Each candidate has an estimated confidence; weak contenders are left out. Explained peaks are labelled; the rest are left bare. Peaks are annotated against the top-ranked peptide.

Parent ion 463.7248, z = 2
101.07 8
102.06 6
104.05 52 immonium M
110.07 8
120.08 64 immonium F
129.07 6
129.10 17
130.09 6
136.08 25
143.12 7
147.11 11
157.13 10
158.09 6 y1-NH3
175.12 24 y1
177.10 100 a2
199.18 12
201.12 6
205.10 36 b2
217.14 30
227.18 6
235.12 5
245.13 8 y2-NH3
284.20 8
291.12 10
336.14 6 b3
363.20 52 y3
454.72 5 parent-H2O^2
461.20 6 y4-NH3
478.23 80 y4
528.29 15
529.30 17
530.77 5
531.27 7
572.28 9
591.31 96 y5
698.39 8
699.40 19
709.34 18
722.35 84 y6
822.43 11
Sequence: GFMIDTSR, probability 99%
Mods: none | Chemical formula: C39H63N11O13S | Calculated mass: 925.4328 Da | Matched intensity: 68% | Bond coverage: 5 of 7

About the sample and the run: Recorded for this sample: organism: Pseudodiploria strigosa; material: coral nubbin (tissue with skeleton). Proteins were subjected to digestion with trypsin. MS used: Orbitrap Fusion Lumos.